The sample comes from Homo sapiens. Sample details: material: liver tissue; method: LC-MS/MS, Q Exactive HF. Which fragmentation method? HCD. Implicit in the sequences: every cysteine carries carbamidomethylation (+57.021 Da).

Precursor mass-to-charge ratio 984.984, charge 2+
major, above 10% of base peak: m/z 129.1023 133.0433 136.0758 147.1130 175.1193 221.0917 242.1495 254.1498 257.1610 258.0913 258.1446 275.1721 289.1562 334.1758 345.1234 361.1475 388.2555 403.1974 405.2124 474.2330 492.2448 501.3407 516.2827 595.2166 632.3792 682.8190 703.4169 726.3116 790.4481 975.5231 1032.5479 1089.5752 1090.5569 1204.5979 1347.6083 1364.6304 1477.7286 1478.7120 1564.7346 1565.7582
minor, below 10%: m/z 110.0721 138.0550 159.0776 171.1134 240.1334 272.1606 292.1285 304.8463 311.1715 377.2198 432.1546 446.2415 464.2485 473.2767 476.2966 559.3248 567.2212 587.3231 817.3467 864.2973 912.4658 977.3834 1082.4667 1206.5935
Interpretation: YGLASICN(+0.98)GGGGASAMLIQK, probability 99%
Chemical formula: C83H137N23O28S2 | Monoisotopic mass: 1967.9445 Da | Intensity explained: 69% | Protein: Acetyl-CoA acetyltransferase, mitochondrial (ACAT1, P24752) | Position in protein: 407-426 | Stretches of unproven order: Y1-G2, G11-A13
Explained peaks: {"y1-H2O": 129.1023, "immonium C(cam)": 133.0433, "immonium Y": 136.0758, "y1": 147.1130, "internal-AS": 159.0776, "internal-GL": 171.1134, "b2": 221.0917, "internal-IQ": 242.1495, "internal-LAS-H2O": 254.1498, "y2-H2O": 257.1610, "y2-NH3": 258.1446, "internal-LAS": 272.1606, "y2": 275.1721, "b3": 334.1758, "a4": 377.2198, "y3": 388.2555, "internal-SAML": 403.1974, "b4": 405.2124, "a5": 464.2485, "b5-H2O": 474.2330, "b5": 492.2448, "y4": 501.3407, "b6-H2O": 587.3231, "y5": 632.3792, "y14++": 682.8190, "y6": 703.4169, "y7": 790.4481, "y10": 975.5231, "y11": 1032.5479, "y12": 1089.5752, "y13": 1204.5979, "y14-NH3": 1347.6083, "y14": 1364.6304, "y16": 1564.7346}